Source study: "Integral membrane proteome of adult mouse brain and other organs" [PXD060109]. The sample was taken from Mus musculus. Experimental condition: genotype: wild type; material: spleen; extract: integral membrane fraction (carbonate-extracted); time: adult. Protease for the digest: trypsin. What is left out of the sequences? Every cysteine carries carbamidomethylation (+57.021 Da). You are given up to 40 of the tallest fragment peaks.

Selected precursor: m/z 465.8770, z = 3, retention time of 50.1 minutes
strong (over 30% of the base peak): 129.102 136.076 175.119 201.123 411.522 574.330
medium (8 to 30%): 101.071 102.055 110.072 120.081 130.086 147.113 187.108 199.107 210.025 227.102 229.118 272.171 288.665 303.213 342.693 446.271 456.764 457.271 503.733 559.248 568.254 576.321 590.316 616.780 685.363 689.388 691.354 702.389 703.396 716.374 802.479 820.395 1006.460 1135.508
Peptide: YPEGEEDSWKR
Confidence: near certain
Mods: none; Elemental formula: C61H86N16O22; Mass error: -0.8 ppm; Intensity explained: 44%; Backbone bonds with an ion: 8 of 10; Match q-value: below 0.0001; Precursor neutral mass: 1394.609 Da; Residues the ladder does not order: G4-E5, S8-W9
Assigned peaks: 102.055 immonium E, 136.076 immonium Y, 175.119 y1, 288.665 y4^2, 303.213 y2, 411.522 y10^3, 503.733 y8^2, 559.248 y9-H2O^2, 568.254 y9^2, 576.321 y4, 616.780 y10^2, 691.354 y5, 820.395 y6, 1006.460 y8, 1135.508 y9